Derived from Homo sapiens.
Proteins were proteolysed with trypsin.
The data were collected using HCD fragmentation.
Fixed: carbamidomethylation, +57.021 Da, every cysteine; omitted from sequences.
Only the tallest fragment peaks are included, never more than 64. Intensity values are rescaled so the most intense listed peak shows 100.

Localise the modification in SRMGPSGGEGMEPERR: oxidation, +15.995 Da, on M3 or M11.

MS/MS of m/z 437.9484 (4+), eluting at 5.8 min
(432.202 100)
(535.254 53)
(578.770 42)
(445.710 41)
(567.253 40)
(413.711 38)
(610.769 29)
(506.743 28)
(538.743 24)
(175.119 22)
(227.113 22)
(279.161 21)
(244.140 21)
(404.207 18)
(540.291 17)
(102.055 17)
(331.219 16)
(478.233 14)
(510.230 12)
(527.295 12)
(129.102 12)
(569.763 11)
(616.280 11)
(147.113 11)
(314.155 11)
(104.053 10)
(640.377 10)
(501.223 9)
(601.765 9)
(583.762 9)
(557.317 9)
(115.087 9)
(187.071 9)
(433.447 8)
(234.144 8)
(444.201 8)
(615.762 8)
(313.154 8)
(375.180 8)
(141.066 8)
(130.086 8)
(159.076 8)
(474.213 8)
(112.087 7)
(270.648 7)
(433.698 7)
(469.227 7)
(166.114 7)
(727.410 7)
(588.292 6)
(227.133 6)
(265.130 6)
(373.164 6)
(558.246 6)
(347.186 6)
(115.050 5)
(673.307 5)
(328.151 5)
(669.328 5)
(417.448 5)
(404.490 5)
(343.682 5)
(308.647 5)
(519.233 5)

Localized to M11: SRMGPSGGEGM(+15.99)EPERR. It is M11, and not M3, that fits b4+ at 432.202, y7++ at 445.710 and y10++ at 567.253.

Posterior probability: 99%
Labelled peaks: {"b4+": 432.202, "y10-CH4SO++": 535.254, "y11-CH4SO++": 578.770, "y7++": 445.710, "y10++": 567.253, "y7-CH4SO++": 413.711, "y11++": 610.769, "y9-CH4SO++": 506.743, "y9++": 538.743, "y1+": 175.119, "b2-NH3+": 227.113, "y4++": 279.161, "b2+": 244.140, "a4+": 404.207, "y4-NH3+": 540.291, "Imm-E": 102.055, "y2+": 331.219, "y8-CH4SO++": 478.233, "y8++": 510.230, "b6+": 616.280, "Imm-M": 104.053, "y8-H2O++": 501.223, "y11-H2O++": 601.765, "y4+": 557.317, "GE internal": 187.071, "p-H2O++++": 433.447, "b3+": 375.180, "GE-CO internal": 159.076, "Imm-R-NH3": 112.087, "y4-NH3++": 270.648, "p-H2O++++ isotope": 433.698, "y2++": 166.114, "a6+": 588.292, "b5++": 265.130, "y10-H2O++": 558.246, "a3+": 347.186, "GG internal": 115.050, "b7+": 673.307, "b7-H2O++": 328.151, "y5-NH3+": 669.328, "y5++": 343.682, "b6++": 308.647}